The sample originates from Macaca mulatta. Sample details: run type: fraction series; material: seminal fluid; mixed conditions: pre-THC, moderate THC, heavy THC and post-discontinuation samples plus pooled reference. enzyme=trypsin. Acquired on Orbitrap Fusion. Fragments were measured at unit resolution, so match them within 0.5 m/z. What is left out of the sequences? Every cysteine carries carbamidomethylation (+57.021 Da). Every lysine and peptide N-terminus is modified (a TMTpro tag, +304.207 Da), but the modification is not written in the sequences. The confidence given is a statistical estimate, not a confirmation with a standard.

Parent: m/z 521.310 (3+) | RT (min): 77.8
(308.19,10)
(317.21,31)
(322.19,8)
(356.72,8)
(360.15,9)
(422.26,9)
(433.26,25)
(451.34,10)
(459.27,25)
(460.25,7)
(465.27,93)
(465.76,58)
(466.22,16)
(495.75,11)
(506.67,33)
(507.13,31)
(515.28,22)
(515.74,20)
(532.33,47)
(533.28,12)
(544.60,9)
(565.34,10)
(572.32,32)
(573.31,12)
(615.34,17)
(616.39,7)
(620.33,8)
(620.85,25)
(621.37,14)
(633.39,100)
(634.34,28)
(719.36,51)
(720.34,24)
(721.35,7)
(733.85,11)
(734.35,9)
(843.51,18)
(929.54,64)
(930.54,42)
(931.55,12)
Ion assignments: y2 +FR 322.19, y3 +H 459.27, y4 +I 572.32, y5 +F 719.36, y5++ 360.15, y7 +PL 929.54, y7++ 465.27, y9++ +VT 565.34, b1 +Q 433.26, b2 +V 532.33, b3 +T 633.39, b3++ 317.21, b5 +PL 843.51, b5++ 422.26, b6++ +F 495.75, b8++ +IH 620.85, b3-H2O 615.34, y3 13C 460.25, b2 13C 533.28, y4 13C 573.31, b3 13C 634.34, y5 13C 720.34, y7 13C 930.54
Call: QVTPLFIHFR [0.99]
Modifications: only the fixed ones | Chemical formula: C69[13C]7H117N17[15N]2O16 | Calculated monoisotopic mass: 1560.9101 Da | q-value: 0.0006 | Protein: Aminopeptidase (ANPEP, F6VKN1) | Location: 724-733 | Protein's organism: Macaca mulatta | Precursor neutral mass: 1560.908 Da | Residues the ladder does not order: P4-L5, F9-R10